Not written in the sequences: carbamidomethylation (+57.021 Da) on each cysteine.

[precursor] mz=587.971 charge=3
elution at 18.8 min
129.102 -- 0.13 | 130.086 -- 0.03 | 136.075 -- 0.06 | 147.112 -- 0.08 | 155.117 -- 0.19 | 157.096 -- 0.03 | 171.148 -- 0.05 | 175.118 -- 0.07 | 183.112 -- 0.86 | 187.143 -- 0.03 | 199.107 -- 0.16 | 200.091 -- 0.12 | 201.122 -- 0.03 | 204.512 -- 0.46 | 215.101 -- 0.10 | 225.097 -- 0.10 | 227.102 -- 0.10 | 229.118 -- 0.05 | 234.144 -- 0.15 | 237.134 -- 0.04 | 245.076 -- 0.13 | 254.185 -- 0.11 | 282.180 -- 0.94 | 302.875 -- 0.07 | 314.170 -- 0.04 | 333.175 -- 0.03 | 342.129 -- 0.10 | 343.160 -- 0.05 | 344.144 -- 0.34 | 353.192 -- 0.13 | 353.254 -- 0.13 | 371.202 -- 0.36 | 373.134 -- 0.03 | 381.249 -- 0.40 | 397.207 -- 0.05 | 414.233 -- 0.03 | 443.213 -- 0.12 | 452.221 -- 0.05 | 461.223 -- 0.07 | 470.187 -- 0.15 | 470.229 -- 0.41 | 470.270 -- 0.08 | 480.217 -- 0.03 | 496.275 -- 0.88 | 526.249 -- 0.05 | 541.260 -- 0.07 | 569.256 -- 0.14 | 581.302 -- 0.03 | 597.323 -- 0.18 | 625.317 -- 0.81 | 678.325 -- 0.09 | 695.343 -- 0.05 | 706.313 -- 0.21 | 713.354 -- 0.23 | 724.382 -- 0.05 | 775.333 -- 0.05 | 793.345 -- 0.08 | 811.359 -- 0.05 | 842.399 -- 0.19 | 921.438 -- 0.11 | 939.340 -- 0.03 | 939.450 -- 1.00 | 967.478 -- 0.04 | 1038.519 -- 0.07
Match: [Delta:H(2)C(2)]-VGVVDEVVPEDQVHSK (prob. 0.90)
Calculated mass: 1760.8945 Da | From protein: Enoyl-CoA delta isomerase 1, mitochondrial (Eci1, P42125)
Assigned peaks: 147.112: y(1)+ | 234.144: y(2)+ | 371.202: y(3)+ | 470.270: y(4)+ | 713.354: y(6)+ | 842.399: y(7)+ | 939.450: y(8)+ | 470.229: y(8)++ | 1038.519: y(9)+ | 183.112: b(2)+ | 282.180: b(3)+ | 381.249: b(4)+ | 496.275: b(5)+ | 625.317: b(6)+ | 724.382: b(7)+ | 129.102: y(1)-H2O+ | 130.086: y(1)-NH3+ | 353.192: y(3)-H2O+ | 581.302: y(5)-NH3+ | 695.343: y(6)-H2O+ | 921.438: y(8)-H2O+ | 461.223: y(8)-H2O++ | 155.117: a(2)+ | 254.185: a(3)+ | 353.254: a(4)+ | 597.323: a(6)+ | 157.096: internal GV | 199.107: internal PE-CO | 201.122: internal EV-CO | 215.101: internal VD | 225.097: internal HS | 227.102: internal PE | 229.118: internal EV | 237.134: internal VH | 245.076: internal DE | 314.170: internal VVD | 342.129: internal PED | 343.160: internal DQV | 344.144: internal VDE | 373.134: internal EDQ | 443.213: internal VVDE | 452.221: internal QVHS | 470.187: internal PEDQ | 480.217: internal DQVH | 569.256: internal PEDQV | 706.313: internal PEDQVH

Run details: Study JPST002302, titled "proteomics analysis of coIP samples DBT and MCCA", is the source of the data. Sample from Mus musculus. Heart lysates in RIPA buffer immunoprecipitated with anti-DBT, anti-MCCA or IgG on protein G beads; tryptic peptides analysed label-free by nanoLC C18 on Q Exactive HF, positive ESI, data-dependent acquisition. Proteins were subjected to digestion with trypsin. How were the ions fragmented? By HCD.